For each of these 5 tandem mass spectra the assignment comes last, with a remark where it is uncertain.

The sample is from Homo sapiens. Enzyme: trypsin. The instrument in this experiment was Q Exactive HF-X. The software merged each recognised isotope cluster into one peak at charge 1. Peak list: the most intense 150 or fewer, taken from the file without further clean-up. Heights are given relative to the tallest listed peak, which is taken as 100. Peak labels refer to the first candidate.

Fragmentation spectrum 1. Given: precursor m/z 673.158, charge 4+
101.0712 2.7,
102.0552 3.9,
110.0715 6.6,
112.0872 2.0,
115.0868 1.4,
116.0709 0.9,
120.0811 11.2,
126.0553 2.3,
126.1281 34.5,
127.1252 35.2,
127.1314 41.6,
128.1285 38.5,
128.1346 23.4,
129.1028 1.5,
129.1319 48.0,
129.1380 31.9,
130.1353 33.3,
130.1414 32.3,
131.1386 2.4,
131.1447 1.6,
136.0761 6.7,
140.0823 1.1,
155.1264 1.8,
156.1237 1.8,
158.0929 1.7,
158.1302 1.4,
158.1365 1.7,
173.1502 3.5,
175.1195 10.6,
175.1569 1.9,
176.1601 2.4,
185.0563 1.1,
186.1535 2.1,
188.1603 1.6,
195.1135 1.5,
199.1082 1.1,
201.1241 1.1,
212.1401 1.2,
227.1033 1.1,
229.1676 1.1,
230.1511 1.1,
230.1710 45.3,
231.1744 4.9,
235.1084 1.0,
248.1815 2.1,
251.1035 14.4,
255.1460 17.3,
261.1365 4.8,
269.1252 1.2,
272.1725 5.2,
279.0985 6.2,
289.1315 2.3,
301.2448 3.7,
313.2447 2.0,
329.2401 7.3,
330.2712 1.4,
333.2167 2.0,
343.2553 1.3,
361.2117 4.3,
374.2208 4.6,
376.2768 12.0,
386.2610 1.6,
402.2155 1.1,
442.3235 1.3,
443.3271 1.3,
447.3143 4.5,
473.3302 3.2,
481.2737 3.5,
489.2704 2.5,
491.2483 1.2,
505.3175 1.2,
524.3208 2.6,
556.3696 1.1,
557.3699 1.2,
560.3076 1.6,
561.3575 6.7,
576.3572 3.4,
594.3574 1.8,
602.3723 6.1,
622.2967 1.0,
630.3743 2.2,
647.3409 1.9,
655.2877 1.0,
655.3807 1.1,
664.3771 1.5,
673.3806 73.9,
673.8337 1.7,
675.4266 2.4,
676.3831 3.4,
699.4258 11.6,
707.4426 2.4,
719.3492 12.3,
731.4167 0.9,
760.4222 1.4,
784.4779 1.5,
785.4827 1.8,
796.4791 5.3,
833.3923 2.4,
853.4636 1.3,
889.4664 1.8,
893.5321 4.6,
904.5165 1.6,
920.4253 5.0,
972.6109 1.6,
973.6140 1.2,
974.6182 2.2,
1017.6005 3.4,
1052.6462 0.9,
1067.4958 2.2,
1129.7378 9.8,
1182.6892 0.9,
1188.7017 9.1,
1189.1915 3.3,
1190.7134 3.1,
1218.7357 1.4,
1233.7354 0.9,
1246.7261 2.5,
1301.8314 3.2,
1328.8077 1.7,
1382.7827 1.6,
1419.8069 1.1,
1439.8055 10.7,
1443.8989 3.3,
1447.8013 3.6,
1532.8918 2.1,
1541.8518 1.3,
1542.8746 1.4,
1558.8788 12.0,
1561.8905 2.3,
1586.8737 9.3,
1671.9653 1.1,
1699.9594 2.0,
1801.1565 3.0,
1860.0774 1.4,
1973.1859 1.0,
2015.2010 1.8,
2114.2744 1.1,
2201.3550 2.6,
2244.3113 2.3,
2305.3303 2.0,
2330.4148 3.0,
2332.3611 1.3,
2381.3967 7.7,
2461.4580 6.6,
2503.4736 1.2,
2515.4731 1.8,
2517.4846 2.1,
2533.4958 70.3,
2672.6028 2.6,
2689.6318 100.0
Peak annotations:
376.2768  y1
447.3143  y2
576.3572  y3
675.4266  y4
1129.7378  y6
1443.8989  y10
1801.1565  y11
2201.3550  y15
361.2117  b1
489.2704  b2
560.3076  b3
647.3409  b4
760.4222  b5
889.4664  b6
1246.7261  b7
1447.8013  b10
2015.2010  b13
2114.2744  b14
556.3696  y6-H2O++
1542.8746  b11-H2O
333.2167  a1
1218.7357  a7
1419.8069  a10
2689.6318  prec
101.0712  imm. Q
102.0552  imm. E
230.1710  whole tag
126.1281  reporter ion
127.1252  reporter ion
127.1314  reporter ion
128.1285  reporter ion
128.1346  reporter ion
129.1319  reporter ion
129.1380  reporter ion
130.1353  reporter ion
130.1414  reporter ion
131.1386  reporter ion
131.1447  reporter ion
231.1744  whole tag isotope
Rank 1: (tmt)-MQASIEK(tmt)GGSLPK(tmt)VEAK(tmt)
How sure: 90%
Calculated mass: 2688.6019 Da
Precursor neutral mass: 2688.603 Da

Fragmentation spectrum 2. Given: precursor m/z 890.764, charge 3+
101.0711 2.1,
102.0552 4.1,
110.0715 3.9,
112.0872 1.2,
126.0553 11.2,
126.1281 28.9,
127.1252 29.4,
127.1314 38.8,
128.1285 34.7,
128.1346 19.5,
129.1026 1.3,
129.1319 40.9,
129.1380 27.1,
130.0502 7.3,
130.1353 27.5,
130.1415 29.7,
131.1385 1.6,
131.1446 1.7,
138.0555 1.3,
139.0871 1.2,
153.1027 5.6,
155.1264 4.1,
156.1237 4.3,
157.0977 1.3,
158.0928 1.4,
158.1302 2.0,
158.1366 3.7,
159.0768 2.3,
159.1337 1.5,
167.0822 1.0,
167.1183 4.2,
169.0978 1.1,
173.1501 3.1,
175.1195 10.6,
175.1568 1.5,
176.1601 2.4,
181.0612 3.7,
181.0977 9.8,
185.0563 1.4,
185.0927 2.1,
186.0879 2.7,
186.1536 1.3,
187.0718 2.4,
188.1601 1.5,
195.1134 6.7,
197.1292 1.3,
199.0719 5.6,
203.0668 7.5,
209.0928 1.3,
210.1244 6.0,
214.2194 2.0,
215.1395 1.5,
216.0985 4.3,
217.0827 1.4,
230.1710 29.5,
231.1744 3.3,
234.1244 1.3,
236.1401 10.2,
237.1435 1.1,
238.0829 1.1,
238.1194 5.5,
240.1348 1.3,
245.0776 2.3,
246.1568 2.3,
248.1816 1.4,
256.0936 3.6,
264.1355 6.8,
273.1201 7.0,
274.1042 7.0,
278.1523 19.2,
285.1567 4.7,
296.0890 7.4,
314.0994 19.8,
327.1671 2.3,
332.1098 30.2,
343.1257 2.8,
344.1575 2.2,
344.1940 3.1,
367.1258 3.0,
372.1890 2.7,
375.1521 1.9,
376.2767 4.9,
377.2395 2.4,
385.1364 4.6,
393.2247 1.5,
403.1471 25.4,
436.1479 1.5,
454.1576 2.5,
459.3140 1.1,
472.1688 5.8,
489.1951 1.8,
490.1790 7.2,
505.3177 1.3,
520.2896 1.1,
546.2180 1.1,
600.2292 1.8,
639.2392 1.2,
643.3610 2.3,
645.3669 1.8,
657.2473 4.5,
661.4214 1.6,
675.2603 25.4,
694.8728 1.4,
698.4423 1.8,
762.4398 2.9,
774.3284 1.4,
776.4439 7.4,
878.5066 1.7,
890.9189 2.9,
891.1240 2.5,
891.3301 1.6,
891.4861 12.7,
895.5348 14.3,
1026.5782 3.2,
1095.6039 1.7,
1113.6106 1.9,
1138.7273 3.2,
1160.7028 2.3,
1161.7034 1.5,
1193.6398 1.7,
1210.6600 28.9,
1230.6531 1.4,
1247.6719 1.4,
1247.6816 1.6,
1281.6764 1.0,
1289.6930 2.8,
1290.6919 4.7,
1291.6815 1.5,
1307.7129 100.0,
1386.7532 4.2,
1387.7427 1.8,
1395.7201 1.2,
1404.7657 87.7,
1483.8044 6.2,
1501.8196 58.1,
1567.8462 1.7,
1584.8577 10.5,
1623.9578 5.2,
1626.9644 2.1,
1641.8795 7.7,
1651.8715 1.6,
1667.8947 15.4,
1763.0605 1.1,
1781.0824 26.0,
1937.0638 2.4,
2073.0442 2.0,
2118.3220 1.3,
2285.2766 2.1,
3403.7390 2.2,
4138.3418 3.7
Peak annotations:
175.1195  y1
661.4214  y3
895.5348  y5
1026.5782  y6
1113.6106  y7
1210.6600  y8
1307.7129  y9
1404.7657  y10
1501.8196  y11
217.0827  b2
332.1098  b3
403.1471  b4
490.1790  b5
675.2603  b7
774.3284  b8
158.0928  y1-NH3
878.5066  y5-NH3
1095.6039  y7-H2O
1193.6398  y8-NH3
1289.6930  y9-H2O
1290.6919  y9-NH3
1386.7532  y10-H2O
1483.8044  y11-H2O
1584.8577  y12-H3PO4
199.0719  b2-H2O
314.0994  b3-H2O
385.1364  b4-H2O
472.1688  b5-H2O
600.2292  b6-H2O
657.2473  b7-H2O
102.0552  a1
375.1521  a4
129.1026  int(GV-CO)
157.0977  int(GV)
159.0768  int(AS)
167.0822  int(PS-H2O)
167.1183  int(PP-CO)
185.0563  int(SD-H2O)
185.0927  int(PS)
186.0879  int(QG)
187.0718  int(DA)
195.1134  int(PP)
197.1292  int(IT-H2O)
203.0668  int(SD)
215.1395  int(IT)
216.0985  int(SQ)
256.0936  int(SDA-H2O)
273.1201  int(SQG)
274.1042  int(SDA)
285.1567  int(QGV)
344.1575  int(ASQG)
372.1890  int(SQGV)
101.0711  imm. Q
110.0715  imm. H
112.0872  imm. R-NH3
230.1710  whole tag
126.1281  reporter ion
127.1252  reporter ion
127.1314  reporter ion
128.1285  reporter ion
128.1346  reporter ion
129.1319  reporter ion
129.1380  reporter ion
130.1353  reporter ion
130.1415  reporter ion
131.1385  reporter ion
131.1446  reporter ion
231.1744  whole tag isotope
Rank 1: (ac)-SSDASQGVITT(ph)PPPPSMPHK(tmt)ER
How sure: 95%
Calculated mass: 2669.2723 Da
Precursor neutral mass: 2669.270 Da

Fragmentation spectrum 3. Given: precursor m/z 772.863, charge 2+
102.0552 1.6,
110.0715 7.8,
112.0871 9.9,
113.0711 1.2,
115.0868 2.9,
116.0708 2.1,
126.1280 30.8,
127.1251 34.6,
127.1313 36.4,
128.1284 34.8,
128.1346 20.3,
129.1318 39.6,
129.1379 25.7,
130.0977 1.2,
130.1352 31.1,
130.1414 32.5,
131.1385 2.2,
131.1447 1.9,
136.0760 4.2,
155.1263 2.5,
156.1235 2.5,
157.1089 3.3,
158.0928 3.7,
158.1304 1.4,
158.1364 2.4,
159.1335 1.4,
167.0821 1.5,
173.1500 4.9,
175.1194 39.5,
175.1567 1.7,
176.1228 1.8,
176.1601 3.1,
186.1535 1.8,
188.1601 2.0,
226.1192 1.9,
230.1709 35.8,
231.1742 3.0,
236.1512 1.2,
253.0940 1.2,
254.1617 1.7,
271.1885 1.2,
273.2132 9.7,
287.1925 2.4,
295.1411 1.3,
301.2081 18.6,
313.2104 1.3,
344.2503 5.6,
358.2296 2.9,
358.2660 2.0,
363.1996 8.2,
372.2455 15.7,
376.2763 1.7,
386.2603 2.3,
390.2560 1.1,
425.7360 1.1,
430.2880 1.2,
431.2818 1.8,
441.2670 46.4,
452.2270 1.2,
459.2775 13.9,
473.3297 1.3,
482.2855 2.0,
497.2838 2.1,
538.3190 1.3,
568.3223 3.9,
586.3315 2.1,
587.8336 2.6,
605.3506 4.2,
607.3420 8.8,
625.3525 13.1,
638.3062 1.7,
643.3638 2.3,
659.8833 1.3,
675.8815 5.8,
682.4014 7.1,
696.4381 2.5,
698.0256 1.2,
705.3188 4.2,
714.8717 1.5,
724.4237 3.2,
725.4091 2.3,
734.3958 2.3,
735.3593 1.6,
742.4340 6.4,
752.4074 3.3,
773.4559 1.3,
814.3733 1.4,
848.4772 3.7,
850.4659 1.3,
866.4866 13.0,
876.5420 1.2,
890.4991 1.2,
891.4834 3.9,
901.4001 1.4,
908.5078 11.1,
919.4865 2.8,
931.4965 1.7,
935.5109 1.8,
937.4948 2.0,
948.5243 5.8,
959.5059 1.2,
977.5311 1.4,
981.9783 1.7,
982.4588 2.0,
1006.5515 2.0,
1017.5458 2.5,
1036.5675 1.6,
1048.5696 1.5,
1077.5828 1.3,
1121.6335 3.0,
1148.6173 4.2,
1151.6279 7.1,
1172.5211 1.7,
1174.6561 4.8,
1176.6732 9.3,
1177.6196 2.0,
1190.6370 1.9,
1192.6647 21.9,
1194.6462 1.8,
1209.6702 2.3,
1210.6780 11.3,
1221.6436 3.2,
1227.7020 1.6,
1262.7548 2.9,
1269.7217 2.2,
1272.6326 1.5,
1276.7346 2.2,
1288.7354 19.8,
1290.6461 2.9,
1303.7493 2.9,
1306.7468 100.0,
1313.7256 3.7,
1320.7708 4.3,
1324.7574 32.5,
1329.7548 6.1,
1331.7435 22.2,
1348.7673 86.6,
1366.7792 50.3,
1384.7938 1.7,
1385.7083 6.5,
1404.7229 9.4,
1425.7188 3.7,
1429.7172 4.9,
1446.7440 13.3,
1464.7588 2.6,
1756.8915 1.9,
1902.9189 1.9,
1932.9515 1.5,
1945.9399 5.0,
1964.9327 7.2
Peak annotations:
175.1194  y1
430.2880  y3
742.4340  y6
301.2081  b1
372.2455  b2
157.1089  y1-H2O
158.0928  y1-NH3
313.2104  y2-H2O
724.4237  y6-H2O
725.4091  y6-NH3
363.1996  y6-NH3++
908.5078  y8-H3PO4
441.2670  b3-H3PO4
538.3190  b4-H3PO4
705.3188  b5-H3PO4
1272.6326  b10-H3PO4
273.2132  a1
344.2503  a2
568.3223  int(PQSVR)
112.0871  imm. R-NH3
230.1709  whole tag
126.1280  reporter ion
127.1251  reporter ion
127.1313  reporter ion
128.1284  reporter ion
128.1346  reporter ion
129.1318  reporter ion
129.1379  reporter ion
130.1352  reporter ion
130.1414  reporter ion
131.1385  reporter ion
131.1447  reporter ion
176.1228  y1 isotope
231.1742  whole tag isotope
Rank 1: (tmt)-AAS(ph)PS(ph)PQSVRR
How sure: 80%
Could also be: (tmt)-AAS(ph)PSPQS(ph)VRR - 15%
Precursor neutral mass: 1543.711 Da

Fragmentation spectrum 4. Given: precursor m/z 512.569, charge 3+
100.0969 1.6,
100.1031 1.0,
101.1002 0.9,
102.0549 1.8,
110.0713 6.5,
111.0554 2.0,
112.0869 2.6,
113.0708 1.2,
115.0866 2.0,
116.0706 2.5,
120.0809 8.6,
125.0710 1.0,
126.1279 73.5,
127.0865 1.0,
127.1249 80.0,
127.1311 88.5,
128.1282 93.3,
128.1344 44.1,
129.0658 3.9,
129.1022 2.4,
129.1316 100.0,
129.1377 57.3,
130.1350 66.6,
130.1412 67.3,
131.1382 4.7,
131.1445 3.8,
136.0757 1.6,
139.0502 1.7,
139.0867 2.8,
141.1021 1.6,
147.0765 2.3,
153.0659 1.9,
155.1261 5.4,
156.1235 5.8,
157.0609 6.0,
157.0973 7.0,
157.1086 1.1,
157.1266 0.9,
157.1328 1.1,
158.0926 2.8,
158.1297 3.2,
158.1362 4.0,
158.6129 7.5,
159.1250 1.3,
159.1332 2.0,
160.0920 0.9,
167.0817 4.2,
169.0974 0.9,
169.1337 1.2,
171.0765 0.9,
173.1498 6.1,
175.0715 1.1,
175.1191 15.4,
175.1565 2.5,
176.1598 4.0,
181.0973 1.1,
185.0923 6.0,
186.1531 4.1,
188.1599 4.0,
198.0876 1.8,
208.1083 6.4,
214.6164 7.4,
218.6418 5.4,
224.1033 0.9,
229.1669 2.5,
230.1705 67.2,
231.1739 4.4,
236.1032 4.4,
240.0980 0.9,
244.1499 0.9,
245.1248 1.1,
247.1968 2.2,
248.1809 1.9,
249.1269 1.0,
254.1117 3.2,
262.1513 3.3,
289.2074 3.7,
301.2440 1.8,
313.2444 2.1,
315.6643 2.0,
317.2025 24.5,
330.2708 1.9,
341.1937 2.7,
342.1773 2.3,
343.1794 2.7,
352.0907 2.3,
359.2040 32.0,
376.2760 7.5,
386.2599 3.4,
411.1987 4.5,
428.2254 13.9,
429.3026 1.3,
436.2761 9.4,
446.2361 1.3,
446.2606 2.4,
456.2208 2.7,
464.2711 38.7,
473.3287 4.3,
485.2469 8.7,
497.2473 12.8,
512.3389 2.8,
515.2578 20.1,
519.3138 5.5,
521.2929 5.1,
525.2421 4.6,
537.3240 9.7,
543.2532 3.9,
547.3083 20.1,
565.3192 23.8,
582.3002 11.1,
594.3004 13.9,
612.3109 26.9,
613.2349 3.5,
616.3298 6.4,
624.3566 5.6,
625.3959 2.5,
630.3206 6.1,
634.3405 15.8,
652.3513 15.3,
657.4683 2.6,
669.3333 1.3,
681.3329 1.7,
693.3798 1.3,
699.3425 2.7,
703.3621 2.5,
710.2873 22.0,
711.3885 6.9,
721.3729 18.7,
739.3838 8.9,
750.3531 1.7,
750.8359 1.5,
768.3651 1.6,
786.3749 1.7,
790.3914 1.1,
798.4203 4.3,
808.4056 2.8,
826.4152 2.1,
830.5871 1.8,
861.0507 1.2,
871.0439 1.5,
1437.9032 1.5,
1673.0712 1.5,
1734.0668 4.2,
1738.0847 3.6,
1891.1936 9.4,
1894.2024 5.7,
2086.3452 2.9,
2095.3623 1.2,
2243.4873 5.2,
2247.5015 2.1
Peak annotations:
175.1191  y1
262.1513  y2
359.2040  y3
613.2349  y5
710.2873  y6
317.2025  b1
464.2711  b2
565.3192  b3
652.3513  b4
739.3838  b5
826.4152  b6
157.1086  y1-H2O
158.0926  y1-NH3
245.1248  y2-NH3
341.1937  y3-H2O
342.1773  y3-NH3
428.2254  y4-H3PO4
214.6164  y4-H3PO4++
515.2578  y5-H3PO4
612.3109  y6-H3PO4
699.3425  y7-H3PO4
786.3749  y8-H3PO4
446.2606  b2-H2O
547.3083  b3-H2O
634.3405  b4-H2O
721.3729  b5-H2O
808.4056  b6-H2O
289.2074  a1
436.2761  a2
537.3240  a3
624.3566  a4
711.3885  a5
798.4203  a6
147.0765  int(SS-CO)
157.0609  int(SS-H2O)
157.0973  int(SP-CO)
167.0817  int(SP-H2O)
175.0715  int(SS)
185.0923  int(SP)
352.0907  int(PSS(ph))
112.0869  imm. R-NH3
120.0809  imm. F
230.1705  whole tag
126.1279  reporter ion
127.1249  reporter ion
127.1311  reporter ion
128.1282  reporter ion
128.1344  reporter ion
129.1316  reporter ion
129.1377  reporter ion
130.1350  reporter ion
130.1412  reporter ion
131.1382  reporter ion
131.1445  reporter ion
231.1739  whole tag isotope
Rank 1: (tmt)-SFTSSSPSS(ph)PSR
How sure: 99%
Calculated mass: 1534.6868 Da
Precursor neutral mass: 1534.685 Da

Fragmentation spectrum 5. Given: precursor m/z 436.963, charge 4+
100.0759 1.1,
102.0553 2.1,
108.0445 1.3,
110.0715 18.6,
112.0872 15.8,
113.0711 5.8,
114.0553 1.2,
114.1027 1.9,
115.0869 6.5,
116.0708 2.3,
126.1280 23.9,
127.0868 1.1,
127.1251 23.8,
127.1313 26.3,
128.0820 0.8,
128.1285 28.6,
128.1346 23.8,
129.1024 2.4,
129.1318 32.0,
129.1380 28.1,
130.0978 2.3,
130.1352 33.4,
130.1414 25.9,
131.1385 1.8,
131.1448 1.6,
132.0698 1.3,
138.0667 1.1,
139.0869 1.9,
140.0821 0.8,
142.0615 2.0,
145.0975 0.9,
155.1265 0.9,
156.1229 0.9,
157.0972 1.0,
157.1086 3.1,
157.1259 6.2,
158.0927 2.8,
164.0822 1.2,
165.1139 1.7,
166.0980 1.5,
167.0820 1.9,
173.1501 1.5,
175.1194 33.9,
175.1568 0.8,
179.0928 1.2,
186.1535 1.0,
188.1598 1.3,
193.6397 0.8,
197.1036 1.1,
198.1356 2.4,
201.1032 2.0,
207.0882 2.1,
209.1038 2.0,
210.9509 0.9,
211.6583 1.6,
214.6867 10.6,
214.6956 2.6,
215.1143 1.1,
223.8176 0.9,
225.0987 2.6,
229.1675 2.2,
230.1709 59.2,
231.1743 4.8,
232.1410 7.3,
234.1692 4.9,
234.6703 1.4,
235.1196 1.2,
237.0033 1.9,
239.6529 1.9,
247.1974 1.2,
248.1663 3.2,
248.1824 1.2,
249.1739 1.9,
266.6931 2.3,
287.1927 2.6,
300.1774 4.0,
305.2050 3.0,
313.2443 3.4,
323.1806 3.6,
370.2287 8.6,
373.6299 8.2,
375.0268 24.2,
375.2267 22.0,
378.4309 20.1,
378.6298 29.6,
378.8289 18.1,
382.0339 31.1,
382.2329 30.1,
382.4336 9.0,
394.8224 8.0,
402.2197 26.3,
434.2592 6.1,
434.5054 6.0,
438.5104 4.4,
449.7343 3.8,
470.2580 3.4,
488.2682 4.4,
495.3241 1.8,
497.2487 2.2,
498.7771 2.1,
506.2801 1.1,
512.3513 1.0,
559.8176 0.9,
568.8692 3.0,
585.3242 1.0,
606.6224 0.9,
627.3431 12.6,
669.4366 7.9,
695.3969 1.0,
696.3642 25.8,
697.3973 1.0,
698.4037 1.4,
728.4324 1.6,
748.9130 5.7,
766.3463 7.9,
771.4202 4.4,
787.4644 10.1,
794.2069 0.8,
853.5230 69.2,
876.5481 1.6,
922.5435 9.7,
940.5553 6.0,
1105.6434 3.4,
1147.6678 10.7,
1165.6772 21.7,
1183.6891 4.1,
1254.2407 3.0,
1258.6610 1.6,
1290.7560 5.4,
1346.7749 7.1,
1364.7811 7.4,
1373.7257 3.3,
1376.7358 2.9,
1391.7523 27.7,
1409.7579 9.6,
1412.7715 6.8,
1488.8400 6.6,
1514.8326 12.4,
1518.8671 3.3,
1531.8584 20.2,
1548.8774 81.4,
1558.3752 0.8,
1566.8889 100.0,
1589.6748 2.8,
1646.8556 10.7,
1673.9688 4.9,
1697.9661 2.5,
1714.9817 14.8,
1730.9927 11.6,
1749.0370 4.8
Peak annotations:
175.1194  y1
266.6931  y2++
669.4366  y3
223.8176  y3+++
853.5230  y5
287.1927  b1
402.2197  b2
157.1086  y1-H2O
158.0927  y1-NH3
370.2287  y4-NH3++
922.5435  y6-H3PO4
627.3431  b4-H3PO4
110.0715  imm. H
112.0872  imm. R-NH3
230.1709  whole tag
126.1280  reporter ion
127.1251  reporter ion
127.1313  reporter ion
128.1285  reporter ion
128.1346  reporter ion
129.1318  reporter ion
129.1380  reporter ion
130.1352  reporter ion
130.1414  reporter ion
131.1385  reporter ion
131.1448  reporter ion
231.1743  whole tag isotope
Rank 1: (tmt)-GDS(ph)RS(ph)PSHK(tmt)R
How sure: 98%
Calculated mass: 1743.8224 Da
Precursor neutral mass: 1743.823 Da